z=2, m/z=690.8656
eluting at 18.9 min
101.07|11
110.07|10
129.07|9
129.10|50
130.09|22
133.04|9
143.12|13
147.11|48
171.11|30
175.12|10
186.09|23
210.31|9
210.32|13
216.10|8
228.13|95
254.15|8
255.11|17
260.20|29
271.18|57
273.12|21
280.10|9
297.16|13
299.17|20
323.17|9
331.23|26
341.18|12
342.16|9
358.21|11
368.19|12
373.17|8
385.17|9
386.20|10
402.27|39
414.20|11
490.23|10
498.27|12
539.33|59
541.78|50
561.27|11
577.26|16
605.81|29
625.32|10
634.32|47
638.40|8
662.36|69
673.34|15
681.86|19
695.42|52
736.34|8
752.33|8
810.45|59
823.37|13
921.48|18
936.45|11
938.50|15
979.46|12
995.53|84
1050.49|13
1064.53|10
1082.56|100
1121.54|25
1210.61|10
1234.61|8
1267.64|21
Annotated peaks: 147.11 is y1 +K; 260.20 is y2 +L; 331.23 is y3 +A; 402.27 is y4 +A; 539.33 is y5 +H; 638.40 is y6 +V; 695.42 is y7 +G; 810.45 is y8 +D; 938.50 is y9 +Q; 995.53 is y10 +G; 498.27 is y10 2+; 1082.56 is y11 +S; 541.78 is y11 2+; 1210.61 is y13 +GA; 605.81 is y13 2+; 1267.64 is y14 +G; 634.32 is y14 2+; 171.11 is b2 +LG; 228.13 is b3 +G; 299.17 is b4 +A; 386.20 is b5 +S; 979.46 is b11; 490.23 is b11 2+; 1050.49 is b12 +A; 1121.54 is b13 +A; 561.27 is b13 2+; 1234.61 is b14 +L; 129.10 is y1-H2O; 130.09 is y1-NH3; 921.48 is y9-NH3; 625.32 is y14-H2O 2+; 368.19 is b5-H2O; 143.12 is a2; 271.18 is a4; 358.21 is a5; 681.86 is parent-H2O 2+; 129.07 is internal GA; 186.09 is internal GQ; 216.10 is internal GAS; 255.11 is internal SGQ-H2O; 273.12 is internal SGQ; 101.07 is imm Q; 110.07 is imm H
Call: LGGASGQDGVHAALK
How sure: confident, 99%
Elemental formula: C58H97N19O20 | Calculated mass: 1379.7157 Da | Error: +0.7 ppm | Backbone bonds with an ion: 14 of 14 | Order taken from the database: none

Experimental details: The sample was prepared from Actinia fragacea. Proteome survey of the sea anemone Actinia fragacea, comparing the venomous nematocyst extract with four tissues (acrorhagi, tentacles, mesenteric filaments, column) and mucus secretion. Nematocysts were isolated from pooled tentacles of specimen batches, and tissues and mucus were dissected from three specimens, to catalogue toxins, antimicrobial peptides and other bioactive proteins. Conditions of this sample: extract: SDT buffer protein extract, trypsin digest. For digestion, trypsin was used. Instrument: Q Exactive HF, HCD.